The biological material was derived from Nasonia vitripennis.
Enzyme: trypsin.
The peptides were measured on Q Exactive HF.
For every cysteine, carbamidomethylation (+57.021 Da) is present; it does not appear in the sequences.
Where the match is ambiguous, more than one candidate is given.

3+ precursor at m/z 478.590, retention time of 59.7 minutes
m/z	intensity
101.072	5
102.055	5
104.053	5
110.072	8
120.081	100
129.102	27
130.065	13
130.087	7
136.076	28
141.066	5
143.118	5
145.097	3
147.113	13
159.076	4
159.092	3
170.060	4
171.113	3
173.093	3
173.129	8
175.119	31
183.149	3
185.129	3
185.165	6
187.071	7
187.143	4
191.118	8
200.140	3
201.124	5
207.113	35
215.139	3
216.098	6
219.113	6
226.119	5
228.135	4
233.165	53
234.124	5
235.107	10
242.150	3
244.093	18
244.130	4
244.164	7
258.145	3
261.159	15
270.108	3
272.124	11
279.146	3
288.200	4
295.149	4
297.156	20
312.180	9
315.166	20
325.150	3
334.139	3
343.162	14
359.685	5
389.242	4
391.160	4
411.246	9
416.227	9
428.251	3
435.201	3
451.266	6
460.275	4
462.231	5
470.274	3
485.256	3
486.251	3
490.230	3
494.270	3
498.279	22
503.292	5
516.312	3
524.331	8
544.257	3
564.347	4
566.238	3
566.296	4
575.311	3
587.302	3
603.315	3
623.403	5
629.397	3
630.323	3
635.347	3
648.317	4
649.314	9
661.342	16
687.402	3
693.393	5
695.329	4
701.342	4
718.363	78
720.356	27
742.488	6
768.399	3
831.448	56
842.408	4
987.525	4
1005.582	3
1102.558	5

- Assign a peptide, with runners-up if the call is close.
  1. LFADGVIGYSVHR (confidence 99%)

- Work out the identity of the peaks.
  110.072,immonium H
120.081,immonium F
136.076,immonium Y
143.118,internal IG-CO
159.076,internal AD-CO
171.113,internal IG
175.119,y1
187.071,internal AD
191.118,internal FA-CO
219.113,internal FA
233.165,a2
244.093,internal ADG
261.159,b2
272.124,internal DGV
295.149,y2-NH3
312.180,y2
334.139,internal FAD
343.162,internal ADGV
359.685,y6++
391.160,internal FADG
411.246,y3
416.227,y7++
494.270,y9++
498.279,y4
587.302,y11++
603.315,b6
630.323,b12++
661.342,y5
701.342,y6-NH3
718.363,y6
831.448,y7
1102.558,y10

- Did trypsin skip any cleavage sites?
  None.